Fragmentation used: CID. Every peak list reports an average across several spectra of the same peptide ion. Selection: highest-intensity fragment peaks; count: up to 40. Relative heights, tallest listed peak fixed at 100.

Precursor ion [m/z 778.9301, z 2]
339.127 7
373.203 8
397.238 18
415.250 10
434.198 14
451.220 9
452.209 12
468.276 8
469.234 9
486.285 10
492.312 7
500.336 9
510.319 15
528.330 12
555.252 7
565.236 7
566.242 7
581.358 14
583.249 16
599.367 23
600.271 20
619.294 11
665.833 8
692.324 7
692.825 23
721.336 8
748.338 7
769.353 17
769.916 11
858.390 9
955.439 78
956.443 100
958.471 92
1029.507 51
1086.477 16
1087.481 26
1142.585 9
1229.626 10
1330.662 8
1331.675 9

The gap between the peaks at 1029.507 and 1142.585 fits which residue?
Spacing 113.078 -> leucine or isoleucine (L/I), residue mass 113.084.

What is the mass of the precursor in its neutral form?
1555.846 Da = 2 × (m/z − 1.00728).

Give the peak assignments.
{"y5": 619.294, "y6 +E": 748.338, "y8 +PL": 958.471, "y9 +A": 1029.507, "y10 +I": 1142.585, "y11 +S": 1229.626, "y12 +T": 1330.662, "y12++": 665.833, "b4": 415.250, "b5 +I": 528.330, "b6 +A": 599.367, "b4-H2O": 397.238, "b5-H2O": 510.319, "b6-H2O": 581.358, "a5": 500.336, "precursor-H2O++": 769.916, "int. TSIA": 373.203, "y12 isotope": 1331.675}

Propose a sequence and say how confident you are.
- LLTSIAPLETEQNK, probability 0.99

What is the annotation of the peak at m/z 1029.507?
Peak m/z 1029.507 -> y9: the last 9 residues (APLETEQNK), charge 1+.

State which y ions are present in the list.
y5, y6, y8, y9, y10, y11 and y12.